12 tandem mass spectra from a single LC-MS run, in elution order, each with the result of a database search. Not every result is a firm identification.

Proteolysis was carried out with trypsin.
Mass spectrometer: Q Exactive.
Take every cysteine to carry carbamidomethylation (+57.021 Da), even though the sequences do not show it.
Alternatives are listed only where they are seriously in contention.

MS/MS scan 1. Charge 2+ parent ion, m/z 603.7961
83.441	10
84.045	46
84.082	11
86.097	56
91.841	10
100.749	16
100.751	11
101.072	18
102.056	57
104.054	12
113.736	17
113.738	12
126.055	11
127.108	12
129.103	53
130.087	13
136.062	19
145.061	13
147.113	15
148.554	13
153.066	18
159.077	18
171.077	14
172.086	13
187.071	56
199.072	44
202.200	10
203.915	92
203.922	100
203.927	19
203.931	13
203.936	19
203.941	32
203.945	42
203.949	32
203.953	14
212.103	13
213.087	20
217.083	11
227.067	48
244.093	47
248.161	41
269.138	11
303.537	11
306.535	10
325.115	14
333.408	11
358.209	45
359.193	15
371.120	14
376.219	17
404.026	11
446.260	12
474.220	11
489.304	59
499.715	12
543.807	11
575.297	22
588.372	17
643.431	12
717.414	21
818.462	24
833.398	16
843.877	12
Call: EDGSTEVIQTK (prob. 99%)
Mods: none
Calculated monoisotopic mass: 1205.5776 Da
Precursor mass error: +0.1 ppm
Share of listed intensity explained: 38%
Measured neutral mass: 1205.578 Da
Assigned peaks:
83.441	10	none
84.045	46	immonium E-H2O
84.082	11	immonium K-NH3
86.097	56	immonium L/I
91.841	10	none
100.749	16	none
100.751	11	none
101.072	18	immonium Q
102.056	57	a1
104.054	12	none
113.736	17	none
113.738	12	none
126.055	11	none
127.108	12	none
129.103	53	y1-H2O
130.087	13	y1-NH3
136.062	19	none
145.061	13	none
147.113	15	y1
148.554	13	none
153.066	18	none
159.077	18	none
171.077	14	none
172.086	13	none
187.071	56	none
199.072	44	none
202.200	10	none
203.915	92	none
203.922	100	none
203.927	19	none
203.931	13	none
203.936	19	none
203.941	32	none
203.945	42	none
203.949	32	none
203.953	14	none
212.103	13	none
213.087	20	none
217.083	11	a2
227.067	48	b2-H2O
244.093	47	none
248.161	41	y2
269.138	11	none
303.537	11	none
306.535	10	none
325.115	14	none
333.408	11	none
358.209	45	y3-H2O
359.193	15	y3-NH3
371.120	14	b4-H2O
376.219	17	y3
404.026	11	none
446.260	12	none
474.220	11	none
489.304	59	y4
499.715	12	none
543.807	11	none
575.297	22	none
588.372	17	y5
643.431	12	none
717.414	21	y6
818.462	24	y7
833.398	16	none
843.877	12	none

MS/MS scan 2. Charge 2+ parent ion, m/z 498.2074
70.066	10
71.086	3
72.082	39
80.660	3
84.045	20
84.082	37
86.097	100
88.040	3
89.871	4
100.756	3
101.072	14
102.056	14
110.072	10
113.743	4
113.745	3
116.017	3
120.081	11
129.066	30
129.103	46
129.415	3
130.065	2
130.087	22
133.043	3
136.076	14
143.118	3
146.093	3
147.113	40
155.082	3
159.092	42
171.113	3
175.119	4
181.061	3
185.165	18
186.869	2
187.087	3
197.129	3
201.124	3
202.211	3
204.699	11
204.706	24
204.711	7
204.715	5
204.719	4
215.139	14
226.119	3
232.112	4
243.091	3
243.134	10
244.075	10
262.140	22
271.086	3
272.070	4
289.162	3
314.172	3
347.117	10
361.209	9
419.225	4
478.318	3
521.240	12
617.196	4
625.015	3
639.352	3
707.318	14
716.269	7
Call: QCWCVDK (prob. 95%)
Mods: only the fixed ones
Calculated monoisotopic mass: 994.4001 Da
Precursor mass error: +0.2 ppm
Share of listed intensity explained: 46%
Measured neutral mass: 994.400 Da
Assigned peaks:
70.066	10	none
71.086	3	none
72.082	39	immonium V
80.660	3	none
84.045	20	immonium Q-NH3
84.082	37	immonium K-NH3
86.097	100	none
88.040	3	immonium D
89.871	4	none
100.756	3	none
101.072	14	a1
102.056	14	none
110.072	10	none
113.743	4	none
113.745	3	none
116.017	3	none
120.081	11	none
129.066	30	none
129.103	46	y1-H2O
129.415	3	none
130.065	2	none
130.087	22	y1-NH3
133.043	3	immonium C(cam)
136.076	14	none
143.118	3	none
146.093	3	none
147.113	40	y1
155.082	3	none
159.092	42	immonium W
171.113	3	none
175.119	4	none
181.061	3	none
185.165	18	none
186.869	2	none
187.087	3	none
197.129	3	none
201.124	3	none
202.211	3	none
204.699	11	none
204.706	24	none
204.711	7	none
204.715	5	none
204.719	4	none
215.139	14	none
226.119	3	none
232.112	4	none
243.091	3	none
243.134	10	none
244.075	10	none
262.140	22	y2
271.086	3	b2-H2O
272.070	4	b2-NH3
289.162	3	none
314.172	3	none
347.117	10	none
361.209	9	y3
419.225	4	none
478.318	3	none
521.240	12	y4
617.196	4	b4-H2O
625.015	3	none
639.352	3	none
707.318	14	y5
716.269	7	b5-H2O

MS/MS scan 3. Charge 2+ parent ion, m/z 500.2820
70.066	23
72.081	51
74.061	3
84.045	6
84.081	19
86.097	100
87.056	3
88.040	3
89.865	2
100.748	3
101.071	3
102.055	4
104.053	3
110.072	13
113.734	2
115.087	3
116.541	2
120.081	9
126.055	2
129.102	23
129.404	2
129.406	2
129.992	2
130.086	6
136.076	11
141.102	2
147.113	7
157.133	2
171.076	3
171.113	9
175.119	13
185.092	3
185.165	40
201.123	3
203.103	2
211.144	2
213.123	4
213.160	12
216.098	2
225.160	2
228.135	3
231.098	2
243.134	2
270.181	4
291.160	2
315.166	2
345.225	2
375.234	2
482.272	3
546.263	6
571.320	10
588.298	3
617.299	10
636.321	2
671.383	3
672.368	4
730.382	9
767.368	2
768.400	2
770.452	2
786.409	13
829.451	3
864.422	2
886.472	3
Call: IGVLANQER (prob. 80%); else other (prob. 20%)
Measured neutral mass: 998.549 Da
Assigned peaks:
70.066	23	none
72.081	51	immonium V
74.061	3	none
84.045	6	immonium E-H2O
84.081	19	none
86.097	100	immonium L/I
87.056	3	immonium N
88.040	3	none
89.865	2	none
100.748	3	none
101.071	3	immonium Q
102.055	4	immonium E
104.053	3	none
110.072	13	none
113.734	2	none
115.087	3	none
116.541	2	none
120.081	9	none
126.055	2	none
129.102	23	none
129.404	2	none
129.406	2	none
129.992	2	none
130.086	6	none
136.076	11	none
141.102	2	none
147.113	7	none
157.133	2	none
171.076	3	none
171.113	9	b2
175.119	13	y1
185.092	3	none
185.165	40	internal VL-CO
201.123	3	none
203.103	2	none
211.144	2	none
213.123	4	none
213.160	12	internal VL
216.098	2	none
225.160	2	none
228.135	3	none
231.098	2	none
243.134	2	none
270.181	4	b3
291.160	2	none
315.166	2	none
345.225	2	none
375.234	2	none
482.272	3	none
546.263	6	y4
571.320	10	none
588.298	3	none
617.299	10	y5
636.321	2	none
671.383	3	none
672.368	4	none
730.382	9	y6
767.368	2	none
768.400	2	none
770.452	2	none
786.409	13	none
829.451	3	y7
864.422	2	none
886.472	3	y8

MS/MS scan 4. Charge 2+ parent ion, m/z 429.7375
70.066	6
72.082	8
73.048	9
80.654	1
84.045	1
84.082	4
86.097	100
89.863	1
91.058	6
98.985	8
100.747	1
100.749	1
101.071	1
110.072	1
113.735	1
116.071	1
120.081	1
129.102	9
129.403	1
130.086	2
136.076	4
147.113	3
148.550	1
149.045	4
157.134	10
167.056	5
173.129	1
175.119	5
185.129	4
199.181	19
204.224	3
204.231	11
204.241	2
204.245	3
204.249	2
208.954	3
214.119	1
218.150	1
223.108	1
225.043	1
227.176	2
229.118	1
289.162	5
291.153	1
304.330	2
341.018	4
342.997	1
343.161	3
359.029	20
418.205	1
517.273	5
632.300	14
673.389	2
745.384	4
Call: IDIVENR (prob. 65%); else LLDVEGGR (prob. 20%); else other (prob. 15%)
Different peptides fit this precursor.
Measured neutral mass: 857.460 Da
Assigned peaks (first sequence):
70.066	6	none
72.082	8	immonium V
73.048	9	none
80.654	1	none
84.045	1	immonium E-H2O
84.082	4	none
86.097	100	immonium L/I
89.863	1	none
91.058	6	none
98.985	8	none
100.747	1	none
100.749	1	none
101.071	1	none
110.072	1	none
113.735	1	none
116.071	1	none
120.081	1	none
129.102	9	none
129.403	1	none
130.086	2	none
136.076	4	none
147.113	3	none
148.550	1	none
149.045	4	none
157.134	10	none
167.056	5	none
173.129	1	none
175.119	5	y1
185.129	4	none
199.181	19	none
204.224	3	none
204.231	11	none
204.241	2	none
204.245	3	none
204.249	2	none
208.954	3	none
214.119	1	none
218.150	1	none
223.108	1	none
225.043	1	none
227.176	2	none
229.118	1	b2
289.162	5	y2
291.153	1	none
304.330	2	none
341.018	4	none
342.997	1	none
343.161	3	internal VEN
359.029	20	none
418.205	1	y3
517.273	5	y4
632.300	14	none
673.389	2	none
745.384	4	y6

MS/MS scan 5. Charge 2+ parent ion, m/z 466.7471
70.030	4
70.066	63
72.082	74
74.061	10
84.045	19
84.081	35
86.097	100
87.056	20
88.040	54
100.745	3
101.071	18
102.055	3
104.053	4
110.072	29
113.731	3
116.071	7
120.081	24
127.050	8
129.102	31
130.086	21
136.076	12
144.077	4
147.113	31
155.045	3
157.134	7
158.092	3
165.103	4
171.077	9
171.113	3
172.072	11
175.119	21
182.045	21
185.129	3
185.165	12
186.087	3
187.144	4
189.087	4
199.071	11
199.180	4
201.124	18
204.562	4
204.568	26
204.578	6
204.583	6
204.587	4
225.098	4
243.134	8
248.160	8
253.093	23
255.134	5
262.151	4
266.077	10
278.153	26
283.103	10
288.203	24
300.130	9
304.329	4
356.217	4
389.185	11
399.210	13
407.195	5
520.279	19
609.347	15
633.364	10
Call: NGQIIEMK (prob. 95%)
Mods: none
Calculated monoisotopic mass: 931.4797 Da
Precursor mass error: -0.1 ppm
Share of listed intensity explained: 40%
Measured neutral mass: 931.480 Da
Assigned peaks:
70.030	4	none
70.066	63	none
72.082	74	none
74.061	10	none
84.045	19	immonium E-H2O
84.081	35	immonium K-NH3
86.097	100	immonium L/I
87.056	20	a1
88.040	54	none
100.745	3	none
101.071	18	immonium Q
102.055	3	immonium E
104.053	4	immonium M
110.072	29	none
113.731	3	none
116.071	7	none
120.081	24	none
127.050	8	none
129.102	31	y1-H2O
130.086	21	y1-NH3
136.076	12	none
144.077	4	a2
147.113	31	y1
155.045	3	b2-NH3
157.134	7	none
158.092	3	none
165.103	4	none
171.077	9	none
171.113	3	none
172.072	11	b2
175.119	21	none
182.045	21	none
185.129	3	none
185.165	12	none
186.087	3	none
187.144	4	none
189.087	4	none
199.071	11	none
199.180	4	none
201.124	18	none
204.562	4	none
204.568	26	none
204.578	6	none
204.583	6	none
204.587	4	none
225.098	4	none
243.134	8	none
248.160	8	none
253.093	23	none
255.134	5	none
262.151	4	none
266.077	10	none
278.153	26	y2
283.103	10	b3-NH3
288.203	24	none
300.130	9	b3
304.329	4	none
356.217	4	internal IIE
389.185	11	y3-H2O
399.210	13	none
407.195	5	y3
520.279	19	y4
609.347	15	none
633.364	10	y5

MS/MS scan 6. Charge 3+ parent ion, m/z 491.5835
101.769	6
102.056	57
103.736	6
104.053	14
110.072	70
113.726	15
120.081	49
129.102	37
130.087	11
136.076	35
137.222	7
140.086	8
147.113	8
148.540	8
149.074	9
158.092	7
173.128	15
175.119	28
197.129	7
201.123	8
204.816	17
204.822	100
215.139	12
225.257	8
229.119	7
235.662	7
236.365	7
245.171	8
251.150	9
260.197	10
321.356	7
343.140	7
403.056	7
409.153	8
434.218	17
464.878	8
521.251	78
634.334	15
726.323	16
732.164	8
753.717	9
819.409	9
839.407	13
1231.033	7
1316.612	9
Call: LHQSMELLSMQR (prob. 98%)
Mods: none
Calculated monoisotopic mass: 1471.7276 Da
Precursor mass error: +0.8 ppm
Share of listed intensity explained: 40%
Measured neutral mass: 1471.729 Da
Assigned peaks:
101.769	6	none
102.056	57	immonium E
103.736	6	none
104.053	14	immonium M
110.072	70	immonium H
113.726	15	none
120.081	49	none
129.102	37	none
130.087	11	none
136.076	35	none
137.222	7	none
140.086	8	none
147.113	8	none
148.540	8	none
149.074	9	none
158.092	7	y1-NH3
173.128	15	none
175.119	28	y1
197.129	7	none
201.123	8	none
204.816	17	none
204.822	100	none
215.139	12	none
225.257	8	none
229.119	7	none
235.662	7	none
236.365	7	none
245.171	8	none
251.150	9	b2
260.197	10	none
321.356	7	none
343.140	7	none
403.056	7	none
409.153	8	none
434.218	17	y3
464.878	8	none
521.251	78	y4
634.334	15	y5
726.323	16	b6
732.164	8	none
753.717	9	none
819.409	9	none
839.407	13	b7
1231.033	7	none
1316.612	9	none

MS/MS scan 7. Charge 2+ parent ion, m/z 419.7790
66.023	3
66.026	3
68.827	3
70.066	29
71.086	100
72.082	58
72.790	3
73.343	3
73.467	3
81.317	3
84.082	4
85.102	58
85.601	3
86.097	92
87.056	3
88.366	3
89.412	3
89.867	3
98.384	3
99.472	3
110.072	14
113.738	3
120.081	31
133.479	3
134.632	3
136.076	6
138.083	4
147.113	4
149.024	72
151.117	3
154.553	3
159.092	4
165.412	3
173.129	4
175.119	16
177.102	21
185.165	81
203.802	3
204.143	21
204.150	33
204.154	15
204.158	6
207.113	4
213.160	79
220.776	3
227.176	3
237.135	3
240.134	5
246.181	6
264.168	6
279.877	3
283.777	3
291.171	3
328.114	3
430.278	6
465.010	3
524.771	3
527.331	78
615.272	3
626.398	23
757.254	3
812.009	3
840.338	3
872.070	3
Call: LVVPAALR (prob. 40%); else other (prob. 60%)
Measured neutral mass: 837.543 Da
Assigned peaks:
66.023	3	none
66.026	3	none
68.827	3	none
70.066	29	immonium P
71.086	100	none
72.082	58	immonium V
72.790	3	none
73.343	3	none
73.467	3	none
81.317	3	none
84.082	4	none
85.102	58	none
85.601	3	none
86.097	92	immonium L/I
87.056	3	none
88.366	3	none
89.412	3	none
89.867	3	none
98.384	3	none
99.472	3	none
110.072	14	none
113.738	3	none
120.081	31	none
133.479	3	none
134.632	3	none
136.076	6	none
138.083	4	none
147.113	4	none
149.024	72	none
151.117	3	none
154.553	3	none
159.092	4	none
165.412	3	none
173.129	4	none
175.119	16	y1
177.102	21	none
185.165	81	a2
203.802	3	none
204.143	21	none
204.150	33	none
204.154	15	none
204.158	6	none
207.113	4	none
213.160	79	b2
220.776	3	none
227.176	3	none
237.135	3	none
240.134	5	internal PAA
246.181	6	none
264.168	6	y5^2
279.877	3	none
283.777	3	none
291.171	3	none
328.114	3	none
430.278	6	y4
465.010	3	none
524.771	3	none
527.331	78	y5
615.272	3	none
626.398	23	y6
757.254	3	none
812.009	3	none
840.338	3	none
872.070	3	none

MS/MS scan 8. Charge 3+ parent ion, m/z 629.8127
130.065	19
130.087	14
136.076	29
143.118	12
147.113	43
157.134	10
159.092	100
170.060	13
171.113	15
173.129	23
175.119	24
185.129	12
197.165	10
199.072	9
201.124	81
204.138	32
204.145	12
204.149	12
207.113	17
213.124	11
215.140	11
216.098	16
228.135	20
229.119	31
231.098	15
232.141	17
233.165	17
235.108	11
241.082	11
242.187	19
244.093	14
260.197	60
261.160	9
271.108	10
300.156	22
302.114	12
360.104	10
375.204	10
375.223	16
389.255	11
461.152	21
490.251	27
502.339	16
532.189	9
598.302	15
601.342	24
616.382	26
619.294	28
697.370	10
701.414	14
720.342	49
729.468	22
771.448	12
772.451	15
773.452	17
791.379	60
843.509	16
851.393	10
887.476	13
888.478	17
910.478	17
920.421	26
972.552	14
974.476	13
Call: no peptide assigned
Measured neutral mass: 1886.416 Da

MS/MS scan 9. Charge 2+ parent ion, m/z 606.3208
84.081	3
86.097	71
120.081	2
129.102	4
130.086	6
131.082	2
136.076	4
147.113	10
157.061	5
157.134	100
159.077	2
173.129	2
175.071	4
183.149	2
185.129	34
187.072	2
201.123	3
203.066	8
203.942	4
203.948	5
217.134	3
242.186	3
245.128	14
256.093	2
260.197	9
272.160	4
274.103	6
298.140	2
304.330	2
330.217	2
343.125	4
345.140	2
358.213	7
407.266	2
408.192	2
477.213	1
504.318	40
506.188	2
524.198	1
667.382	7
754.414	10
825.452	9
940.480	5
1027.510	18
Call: none found
Measured neutral mass: 1210.627 Da

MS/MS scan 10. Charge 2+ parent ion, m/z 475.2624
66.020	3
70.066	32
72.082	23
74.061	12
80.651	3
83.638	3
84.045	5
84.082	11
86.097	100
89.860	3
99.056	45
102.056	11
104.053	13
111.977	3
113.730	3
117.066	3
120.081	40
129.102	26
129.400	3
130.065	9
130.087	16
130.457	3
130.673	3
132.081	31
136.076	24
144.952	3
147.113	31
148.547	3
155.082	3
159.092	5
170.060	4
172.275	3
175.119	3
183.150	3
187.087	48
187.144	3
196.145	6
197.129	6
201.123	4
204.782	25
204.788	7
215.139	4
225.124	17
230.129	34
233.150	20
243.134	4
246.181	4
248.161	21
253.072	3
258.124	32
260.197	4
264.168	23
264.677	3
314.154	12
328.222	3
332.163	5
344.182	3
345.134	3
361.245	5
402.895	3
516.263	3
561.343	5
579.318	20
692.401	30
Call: AWISMLTK (prob. 75%); else other (prob. 25%)
Measured neutral mass: 948.510 Da
Assigned peaks:
66.020	3	none
70.066	32	none
72.082	23	none
74.061	12	immonium T
80.651	3	none
83.638	3	none
84.045	5	none
84.082	11	immonium K-NH3
86.097	100	immonium L/I
89.860	3	none
99.056	45	none
102.056	11	none
104.053	13	immonium M
111.977	3	none
113.730	3	none
117.066	3	none
120.081	40	none
129.102	26	y1-H2O
129.400	3	none
130.065	9	none
130.087	16	y1-NH3
130.457	3	none
130.673	3	none
132.081	31	none
136.076	24	none
144.952	3	none
147.113	31	y1
148.547	3	none
155.082	3	none
159.092	5	immonium W
170.060	4	none
172.275	3	none
175.119	3	none
183.150	3	none
187.087	48	none
187.144	3	none
196.145	6	none
197.129	6	none
201.123	4	none
204.782	25	none
204.788	7	none
215.139	4	none
225.124	17	none
230.129	34	a2
233.150	20	none
243.134	4	none
246.181	4	none
248.161	21	y2
253.072	3	none
258.124	32	b2
260.197	4	none
264.168	23	none
264.677	3	none
314.154	12	internal ISM-H2O
328.222	3	none
332.163	5	internal ISM
344.182	3	none
345.134	3	none
361.245	5	y3
402.895	3	none
516.263	3	none
561.343	5	none
579.318	20	y5
692.401	30	y6

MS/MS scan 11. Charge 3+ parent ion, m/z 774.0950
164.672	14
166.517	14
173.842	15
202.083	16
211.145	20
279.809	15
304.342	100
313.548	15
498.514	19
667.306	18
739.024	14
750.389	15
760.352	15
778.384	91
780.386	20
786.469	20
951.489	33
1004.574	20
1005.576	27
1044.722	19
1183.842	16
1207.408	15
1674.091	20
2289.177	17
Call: FRGTSSAAPLASGIFALVLEANK (prob. 60%); else other (prob. 40%)
Measured neutral mass: 2319.263 Da
Assigned peaks:
164.672	14	none
166.517	14	none
173.842	15	none
202.083	16	none
211.145	20	none
279.809	15	none
304.342	100	none
313.548	15	none
498.514	19	none
667.306	18	none
739.024	14	none
750.389	15	a8
760.352	15	none
778.384	91	b8
780.386	20	none
786.469	20	y7
951.489	33	none
1004.574	20	y9
1005.576	27	none
1044.722	19	none
1183.842	16	none
1207.408	15	none
1674.091	20	none
2289.177	17	none

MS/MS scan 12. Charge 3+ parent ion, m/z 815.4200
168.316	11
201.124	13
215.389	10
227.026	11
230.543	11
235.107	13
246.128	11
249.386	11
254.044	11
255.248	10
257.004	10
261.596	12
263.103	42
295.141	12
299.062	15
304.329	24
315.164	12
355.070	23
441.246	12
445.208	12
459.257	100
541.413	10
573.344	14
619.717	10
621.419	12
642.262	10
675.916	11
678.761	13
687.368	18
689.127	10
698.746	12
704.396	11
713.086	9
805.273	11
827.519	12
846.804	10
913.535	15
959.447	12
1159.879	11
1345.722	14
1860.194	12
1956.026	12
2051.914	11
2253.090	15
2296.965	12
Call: none found
Measured neutral mass: 2443.238 Da